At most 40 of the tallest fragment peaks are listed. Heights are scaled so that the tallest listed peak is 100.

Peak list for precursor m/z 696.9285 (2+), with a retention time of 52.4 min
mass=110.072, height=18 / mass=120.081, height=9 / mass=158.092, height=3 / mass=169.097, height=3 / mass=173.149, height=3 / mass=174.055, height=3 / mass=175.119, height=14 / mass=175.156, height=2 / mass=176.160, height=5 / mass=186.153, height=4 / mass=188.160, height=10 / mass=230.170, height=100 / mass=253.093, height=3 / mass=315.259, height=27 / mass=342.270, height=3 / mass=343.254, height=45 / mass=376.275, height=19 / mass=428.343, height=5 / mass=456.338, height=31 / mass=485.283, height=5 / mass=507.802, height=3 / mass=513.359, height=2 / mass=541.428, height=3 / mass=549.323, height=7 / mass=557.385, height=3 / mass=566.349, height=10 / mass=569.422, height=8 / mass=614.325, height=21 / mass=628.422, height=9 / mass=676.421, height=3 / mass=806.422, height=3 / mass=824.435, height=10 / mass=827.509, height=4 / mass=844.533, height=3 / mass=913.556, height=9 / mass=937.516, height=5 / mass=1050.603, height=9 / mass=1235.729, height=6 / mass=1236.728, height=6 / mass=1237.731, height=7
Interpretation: (+229.16)-ILIEEW(+3.99)K(+229.16), 0.90
Modified residues: a TMT 6/10/11-plex tag on the N-terminus, oxidation to kynurenine on W6 and a TMT 6/10/11-plex tag on K7; Mass error: -0.4 ppm; Share of listed intensity explained: 65%; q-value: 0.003; Taxon: Mus musculus; Order taken from the database: none
Interpreted peaks:
m/z 230.17: cleaved tag
m/z 343.25: b(1)
m/z 456.34: b(2)
m/z 315.26: a(1)
m/z 376.28: y(1)
m/z 566.35: y(2)
m/z 824.44: y(4)
m/z 1050.60: y(6)
m/z 569.42: b(3)
m/z 549.32: y(2)-NH3
m/z 937.52: y(5)
m/z 428.34: a(2)
m/z 827.51: b(5)
m/z 541.43: a(3)
m/z 806.42: y(4)-H2O

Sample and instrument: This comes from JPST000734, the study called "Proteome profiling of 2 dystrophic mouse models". The sample is from Mus musculus. Conditions of this sample: strain: C57BL/6 background; material: tibialis anterior muscle; health: mixed: healthy and Duchenne muscular dystrophy models; multiplexed genotypes: wild type, mdx, mdx52 (3 mice each); fraction: IEF fraction 57. Digest: trypsin. Instrument and fragmentation method: Q Exactive, HCD.